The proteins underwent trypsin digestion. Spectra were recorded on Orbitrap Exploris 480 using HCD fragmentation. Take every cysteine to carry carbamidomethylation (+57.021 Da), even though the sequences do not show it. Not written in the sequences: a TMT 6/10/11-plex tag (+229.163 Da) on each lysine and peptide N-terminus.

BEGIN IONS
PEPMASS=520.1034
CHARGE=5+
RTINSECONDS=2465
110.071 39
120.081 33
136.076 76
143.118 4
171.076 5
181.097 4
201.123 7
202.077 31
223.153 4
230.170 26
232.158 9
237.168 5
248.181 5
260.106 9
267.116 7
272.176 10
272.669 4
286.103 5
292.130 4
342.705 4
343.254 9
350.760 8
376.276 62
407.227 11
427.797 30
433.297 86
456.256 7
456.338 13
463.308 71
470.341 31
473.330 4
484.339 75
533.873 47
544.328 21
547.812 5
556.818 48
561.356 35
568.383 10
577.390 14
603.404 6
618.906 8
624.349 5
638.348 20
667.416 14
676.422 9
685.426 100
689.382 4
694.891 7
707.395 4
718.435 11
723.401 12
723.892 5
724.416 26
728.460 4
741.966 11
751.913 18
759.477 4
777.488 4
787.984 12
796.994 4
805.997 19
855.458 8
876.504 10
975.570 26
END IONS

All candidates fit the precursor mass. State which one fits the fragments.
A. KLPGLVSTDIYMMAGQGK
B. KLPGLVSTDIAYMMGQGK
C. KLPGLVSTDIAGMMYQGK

KLPGLVSTDIAGMMYQGK, candidate C. Matching b and y ions: 10 for A, 11 for B and 14 for C.

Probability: 99%
Assigned peaks:
- b(9)++, 685.426
- y(2), 433.297
- Imm-Y, 136.076
- b(5)++, 484.339
- y(1), 376.276
- b(6)++, 533.873
- y(3), 561.356
- b(4)++, 427.797
- tag ion, 230.170
- y(4), 724.416
- y(3)-NH3, 544.328
- b(12)++, 805.997
- b(7)++, 577.390
- b(10)++, 741.966
- b(7)-H2O++, 568.383
- b(9)-H2O++, 676.422
- int. AGM, 260.106
- b(2)++, 350.760
- b(8)-H2O++, 618.906
- y(5), 855.458
- y(4)-NH3, 707.395
- b(12)-H2O++, 796.994
- b(11)++, 777.488
- int. YQ, 292.130
- y(3)-NH3++, 272.669